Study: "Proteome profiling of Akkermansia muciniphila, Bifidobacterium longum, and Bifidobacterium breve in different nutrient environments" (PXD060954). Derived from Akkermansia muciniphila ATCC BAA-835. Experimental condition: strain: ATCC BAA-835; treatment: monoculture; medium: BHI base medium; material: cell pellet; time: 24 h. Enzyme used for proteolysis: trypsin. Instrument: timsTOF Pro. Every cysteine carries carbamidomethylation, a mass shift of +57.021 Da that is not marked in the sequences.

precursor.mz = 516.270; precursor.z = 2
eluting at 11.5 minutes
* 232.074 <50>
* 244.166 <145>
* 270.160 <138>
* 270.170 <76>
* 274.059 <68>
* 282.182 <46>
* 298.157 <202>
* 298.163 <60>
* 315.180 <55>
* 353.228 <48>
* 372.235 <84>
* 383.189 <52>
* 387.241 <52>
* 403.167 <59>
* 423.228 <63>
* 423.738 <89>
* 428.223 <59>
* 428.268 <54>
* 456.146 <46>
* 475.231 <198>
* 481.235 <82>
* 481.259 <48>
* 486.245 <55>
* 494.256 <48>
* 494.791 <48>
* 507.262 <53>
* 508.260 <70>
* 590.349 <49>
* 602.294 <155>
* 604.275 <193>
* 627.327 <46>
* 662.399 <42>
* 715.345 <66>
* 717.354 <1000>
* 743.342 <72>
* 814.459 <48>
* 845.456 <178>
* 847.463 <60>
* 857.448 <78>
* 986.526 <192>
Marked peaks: 244.166 y2 +PK; 475.231 y4 +CA; 604.275 y5 +E; 717.354 y6 +L; 845.456 y7 +K; 423.228 y7²⁺; 315.180 b2 +WK; 428.268 b3 +L; 298.157 b2-NH3; 507.262 parent-H2O²⁺; 232.074 internal-CA; 403.167 internal-LEC
Best match: WKLECAPK 0.99
Calculated monoisotopic mass: 1030.5270 Da
Cleavages seen: 5 of 7
From protein: Uncharacterized protein (Amuc_0570, B2UPD0)
Position in protein: 26-33
Measured neutral mass: 1030.525 Da